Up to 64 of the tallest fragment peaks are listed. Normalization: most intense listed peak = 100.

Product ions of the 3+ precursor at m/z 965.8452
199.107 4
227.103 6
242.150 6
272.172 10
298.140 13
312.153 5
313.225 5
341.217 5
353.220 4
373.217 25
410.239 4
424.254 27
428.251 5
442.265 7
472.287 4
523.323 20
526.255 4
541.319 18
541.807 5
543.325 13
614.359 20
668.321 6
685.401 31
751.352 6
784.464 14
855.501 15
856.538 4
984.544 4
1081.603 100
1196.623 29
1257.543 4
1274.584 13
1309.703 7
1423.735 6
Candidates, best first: {"LGAVTVPVDVDAATYNLDPEAVAAAVTPR": 0.99}
Elemental formula: C128H207N33O43 | Share of listed intensity explained: 85% | Protein: 3-amino-5-hydroxybenzoate synthase (rifK, O52552) | Protein positions: 98-126 | Protein's organism: Amycolatopsis mediterranei | Residues whose order the peaks leave open: L1-A3, V6-T14, N16-L17, P28-R29
Identified fragments: 199.107 is int. TP; 227.103 is int. PE; 242.150 is b3+; 272.172 is y2+; 298.140 is int. PEA; 312.153 is int. PVD; 313.225 is a4+; 341.217 is b4+; 373.217 is y3+; 424.254 is b5-H2O+; 428.251 is y9++; 442.265 is b5+; 472.287 is y4+; 523.323 is b6-H2O+; 543.325 is y5+; 614.359 is y6+; 685.401 is y7+; 784.464 is y8+; 855.501 is y9+; 984.544 is y10+; 1081.603 is y11+; 1196.623 is y12+; 1309.703 is b14+; 1423.735 is y14+

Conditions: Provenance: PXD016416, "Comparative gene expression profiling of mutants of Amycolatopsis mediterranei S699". The sample originates from Amycolatopsis mediterranei S699. Recorded for this sample: material: cells. The protein sample was treated with trypsin for digestion. Spectra were acquired on Q Exactive.